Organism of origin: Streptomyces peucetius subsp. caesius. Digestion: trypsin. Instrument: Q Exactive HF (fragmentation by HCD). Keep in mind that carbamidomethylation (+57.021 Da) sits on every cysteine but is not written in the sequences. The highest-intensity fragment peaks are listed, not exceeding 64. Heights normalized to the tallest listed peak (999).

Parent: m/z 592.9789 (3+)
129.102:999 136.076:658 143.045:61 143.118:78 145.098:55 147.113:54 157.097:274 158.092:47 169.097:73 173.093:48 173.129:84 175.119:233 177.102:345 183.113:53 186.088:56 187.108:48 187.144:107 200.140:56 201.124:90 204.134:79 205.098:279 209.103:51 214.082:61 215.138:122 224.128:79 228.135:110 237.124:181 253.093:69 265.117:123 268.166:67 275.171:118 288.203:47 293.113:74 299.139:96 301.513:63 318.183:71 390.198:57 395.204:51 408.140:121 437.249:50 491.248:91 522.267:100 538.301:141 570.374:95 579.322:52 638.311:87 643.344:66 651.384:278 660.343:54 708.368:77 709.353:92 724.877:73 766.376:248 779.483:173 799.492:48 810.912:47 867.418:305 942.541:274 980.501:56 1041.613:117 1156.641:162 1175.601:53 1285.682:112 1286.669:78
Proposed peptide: GVATYEDVYKLTYVR, probability 99%
Modifications: none
Chemical formula: C82H125N19O25
Intensity explained: 57%
Bonds covered: 12 of 14
Annotation:
129.102 999 a2
136.076 658 imm Y
143.045 61 none
143.118 78 none
145.098 55 int. AT-CO
147.113 54 none
157.097 274 b2
158.092 47 y1-NH3
169.097 73 none
173.093 48 int. AT
173.129 84 none
175.119 233 y1
177.102 345 none
183.113 53 none
186.088 56 none
187.108 48 none
187.144 107 int. LT-CO
200.140 56 a3
201.124 90 none
204.134 79 none
205.098 279 none
209.103 51 none
214.082 61 none
215.138 122 int. LT
224.128 79 none
228.135 110 b3
237.124 181 int. TY-CO
253.093 69 none
265.117 123 int. TY
268.166 67 none
275.171 118 none
288.203 47 none
293.113 74 int. YE
299.139 96 none
301.513 63 none
318.183 71 none
390.198 57 none
395.204 51 none
408.140 121 int. YED
437.249 50 y3
491.248 91 none
522.267 100 none
538.301 141 y4
570.374 95 none
579.322 52 none
638.311 87 none
643.344 66 y10 2+
651.384 278 y5
660.343 54 none
708.368 77 none
709.353 92 none
724.877 73 y11 2+
766.376 248 none
779.483 173 y6
799.492 48 none
810.912 47 y13 2+
867.418 305 none
942.541 274 y7
980.501 56 none
1041.613 117 y8
1156.641 162 y9
1175.601 53 none
1285.682 112 y10
1286.669 78 none